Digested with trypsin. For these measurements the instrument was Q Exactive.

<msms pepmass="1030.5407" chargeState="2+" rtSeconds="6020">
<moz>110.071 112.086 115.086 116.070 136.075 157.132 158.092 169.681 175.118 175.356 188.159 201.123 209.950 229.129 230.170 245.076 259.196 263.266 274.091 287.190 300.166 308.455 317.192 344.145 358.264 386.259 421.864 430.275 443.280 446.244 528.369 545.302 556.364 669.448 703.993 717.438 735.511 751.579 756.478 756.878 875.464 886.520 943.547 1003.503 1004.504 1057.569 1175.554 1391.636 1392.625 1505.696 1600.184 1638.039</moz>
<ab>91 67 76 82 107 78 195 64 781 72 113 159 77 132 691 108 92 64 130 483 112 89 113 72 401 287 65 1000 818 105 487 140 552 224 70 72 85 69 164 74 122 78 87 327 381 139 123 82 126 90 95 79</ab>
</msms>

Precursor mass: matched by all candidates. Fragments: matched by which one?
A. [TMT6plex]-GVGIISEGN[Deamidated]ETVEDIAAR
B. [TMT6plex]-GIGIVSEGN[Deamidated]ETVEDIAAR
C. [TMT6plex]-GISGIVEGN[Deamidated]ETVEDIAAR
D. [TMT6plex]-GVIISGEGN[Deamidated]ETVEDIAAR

The answer is A, [TMT6plex]-GVGIISEGN[Deamidated]ETVEDIAAR. b and y ions matched: 14 for A, 11 for B, 9 for C and 10 for D.

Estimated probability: 0.99
Interpreted peaks: 112.09 (Imm-R-NH3); 158.09 (y1-NH3); 175.12 (y1); 201.12 (internal-IS); 229.13 (y2-NH3); 230.17 (tag ion); 245.08 (internal-N[Deamidated]E); 259.20 (a1); 287.19 (b1); 300.17 (y3-NH3); 317.19 (y3); 344.15 (internal-VED); 358.26 (a2); 386.26 (b2); 430.28 (y4); 443.28 (b3); 528.37 (a4); 545.30 (y5); 556.36 (b4); 669.45 (b5); 756.48 (b6); 1003.50 (y9); 1004.50 (y9 iso1); 1057.57 (b9); 1175.55 (y11); 1391.64 (y13)